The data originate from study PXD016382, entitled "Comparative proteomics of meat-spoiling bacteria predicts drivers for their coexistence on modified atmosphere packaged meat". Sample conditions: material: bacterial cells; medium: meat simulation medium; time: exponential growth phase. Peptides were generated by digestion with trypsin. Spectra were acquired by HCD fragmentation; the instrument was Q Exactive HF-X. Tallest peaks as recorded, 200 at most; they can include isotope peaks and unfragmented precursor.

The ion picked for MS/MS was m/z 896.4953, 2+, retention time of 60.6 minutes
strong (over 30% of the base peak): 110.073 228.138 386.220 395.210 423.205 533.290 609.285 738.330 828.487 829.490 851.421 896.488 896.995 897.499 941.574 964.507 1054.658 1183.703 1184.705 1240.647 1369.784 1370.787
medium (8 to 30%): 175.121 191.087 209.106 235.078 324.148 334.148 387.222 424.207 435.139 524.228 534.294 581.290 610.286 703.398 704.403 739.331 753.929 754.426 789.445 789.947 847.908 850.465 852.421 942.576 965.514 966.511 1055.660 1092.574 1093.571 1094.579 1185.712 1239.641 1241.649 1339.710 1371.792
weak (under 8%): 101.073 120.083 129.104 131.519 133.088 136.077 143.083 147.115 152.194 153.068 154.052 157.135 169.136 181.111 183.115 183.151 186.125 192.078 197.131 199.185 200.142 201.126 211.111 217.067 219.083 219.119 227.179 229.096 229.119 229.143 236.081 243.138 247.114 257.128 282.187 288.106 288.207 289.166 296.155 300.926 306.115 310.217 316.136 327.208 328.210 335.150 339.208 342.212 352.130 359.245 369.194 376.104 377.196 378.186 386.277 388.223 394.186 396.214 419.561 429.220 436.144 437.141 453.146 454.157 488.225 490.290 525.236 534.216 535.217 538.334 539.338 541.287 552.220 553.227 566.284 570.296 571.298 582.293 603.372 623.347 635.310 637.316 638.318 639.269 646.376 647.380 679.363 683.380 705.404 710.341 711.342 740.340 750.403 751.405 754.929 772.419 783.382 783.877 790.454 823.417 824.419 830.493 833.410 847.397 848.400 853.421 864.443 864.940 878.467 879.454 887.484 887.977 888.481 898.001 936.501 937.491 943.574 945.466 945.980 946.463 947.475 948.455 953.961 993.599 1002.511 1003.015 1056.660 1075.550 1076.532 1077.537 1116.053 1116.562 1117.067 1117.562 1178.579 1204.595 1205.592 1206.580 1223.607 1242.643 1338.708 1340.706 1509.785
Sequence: VDAHWEIIPQIMAIR
Confidence: secure
Modifications: none; Calculated monoisotopic mass: 1790.9502 Da; Precursor mass error: +14.4 ppm; Intensity explained: 52%; Bond coverage: 12 of 14; Stretches of unproven order: V1-D2, P9-Q10
Identified fragments: y7 = 828.487; b4 = 423.205; y10 = 1183.703; y11 = 1369.784; a4 = 395.210; y11 iso1 = 1370.787; y7 iso1 = 829.490; y8 = 941.574; y10 iso1 = 1184.705; b8 = 964.507; y9 = 1054.658; b6 = 738.330; immonium H = 110.073; b5 = 609.285; b7 = 851.421; b8 iso1 = 965.514; internal AH = 209.106; y9 iso1 = 1055.660; a5 = 581.290; y1 = 175.121; y8 iso1 = 942.576; b7 iso1 = 852.421; y12^2 = 753.929; y11 iso2 = 1371.792; y12^2 iso1 = 754.426; b6 iso1 = 739.331; y10 iso2 = 1185.712; b4 iso1 = 424.207; y13^2 iso1 = 789.947; internal HW = 324.148; b5 iso1 = 610.286; b8 iso2 = 966.511; y13^2 = 789.445; y7 iso2 = 830.493; a4 iso1 = 396.214; internal AH-CO = 181.111; y4 = 490.290; a5 iso1 = 582.293; internal II-CO = 199.185; y13^2 iso2 = 790.454; internal II = 227.179; y12^2 iso2 = 754.929; parent-H2O^2 iso1 = 887.977; y9 iso2 = 1056.660; parent-H2O^2 = 887.484; a6 = 710.341; internal WE = 316.136; y3 = 359.245; y8 iso2 = 943.574; internal HWEI = 566.284; a7 = 823.417; parent-H2O^2 iso2 = 888.481; y2 = 288.207; internal IPQ = 339.208; b7-H2O = 833.410; internal HW-CO = 296.155; internal WEI = 429.220; b6 iso2 = 740.340; y5 = 603.372; internal PQIMA = 541.287; b7 iso2 = 853.421; a8 = 936.501; immonium Q = 101.073; internal EI = 243.138; a7 iso1 = 824.419; a6 iso1 = 711.342
Further peaks fit a co-eluting peptide: SM(ox)SMVFQNFGLFPNR (2+), giving b2 = 235.078; y2 = 289.166; y3 = 386.220; y4 = 533.290; b5 = 552.220; y5 = 646.376; y6 = 703.398; y7 = 850.465; y9 = 1092.574; y10 = 1239.641; y11 = 1338.708